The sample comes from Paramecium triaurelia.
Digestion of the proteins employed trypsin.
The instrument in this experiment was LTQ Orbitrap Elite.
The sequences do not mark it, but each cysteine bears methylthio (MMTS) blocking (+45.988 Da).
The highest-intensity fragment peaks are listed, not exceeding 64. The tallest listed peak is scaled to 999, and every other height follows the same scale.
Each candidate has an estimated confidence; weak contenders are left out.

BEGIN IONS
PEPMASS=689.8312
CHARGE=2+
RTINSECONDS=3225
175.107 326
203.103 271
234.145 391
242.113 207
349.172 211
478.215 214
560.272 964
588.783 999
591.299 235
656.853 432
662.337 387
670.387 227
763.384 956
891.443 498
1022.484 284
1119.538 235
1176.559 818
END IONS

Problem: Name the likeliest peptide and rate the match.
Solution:
  TTGPMQTALEDSK (prob. 99%)

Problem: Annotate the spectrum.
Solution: 175.107 a2, 203.103 b2, 234.145 y2, 242.113 b3-H2O, 349.172 y3, 478.215 y4, 560.272 y10 2+, 588.783 y11 2+, 591.299 y5, 662.337 y6, 763.384 y7, 891.443 y8, 1022.484 y9, 1119.538 y10, 1176.559 y11

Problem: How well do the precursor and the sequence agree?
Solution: A theoretical m/z of 689.8296 puts the error at +2.4 ppm.